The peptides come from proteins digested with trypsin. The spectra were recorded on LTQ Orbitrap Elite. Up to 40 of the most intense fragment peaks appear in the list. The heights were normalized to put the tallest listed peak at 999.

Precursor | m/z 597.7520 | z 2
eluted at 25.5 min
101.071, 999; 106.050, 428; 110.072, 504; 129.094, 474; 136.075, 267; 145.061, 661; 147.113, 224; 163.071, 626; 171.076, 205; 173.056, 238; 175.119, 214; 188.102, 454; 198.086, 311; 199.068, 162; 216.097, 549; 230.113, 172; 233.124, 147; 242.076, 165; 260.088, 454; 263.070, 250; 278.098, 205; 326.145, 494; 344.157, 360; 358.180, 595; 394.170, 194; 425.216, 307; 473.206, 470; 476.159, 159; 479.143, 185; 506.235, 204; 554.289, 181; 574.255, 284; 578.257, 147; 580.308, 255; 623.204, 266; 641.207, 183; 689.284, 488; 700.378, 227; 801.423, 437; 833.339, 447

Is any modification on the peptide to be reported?
Yes, report oxidation on M6.

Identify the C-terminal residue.
The residue is serine (S).

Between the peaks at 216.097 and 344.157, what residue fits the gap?
Peak-to-peak difference 128.060; matches glutamine (Q), residue mass 128.059.

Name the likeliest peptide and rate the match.
NTQPIM(ox)DTDGS
Confidence: firm, 98%

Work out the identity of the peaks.
imm(Q) at 101.07; y1 at 106.05; y2-18 at 145.06; y2 at 163.07; internal-DG at 173.06; a2 at 188.10; b2-18 at 198.09; b2 at 216.10; internal-TQ at 230.11; y3-18 at 260.09; internal-M(ox)D at 263.07; y3 at 278.10; b3-18 at 326.15; b3 at 344.16; internal-PIM(ox) at 358.18; internal-PIM(ox)D at 473.21; y5-18 at 476.16; internal-M(ox)DTD at 479.14; b5 at 554.29; internal-PIM(ox)DT at 574.26; y6-18 at 623.20; y6 at 641.21; internal-PIM(ox)DTD at 689.28; y8-18 at 833.34

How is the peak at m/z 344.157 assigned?
Peak at m/z 344.157, assigned b3: the first 3 residues (NTQ), charge 1+.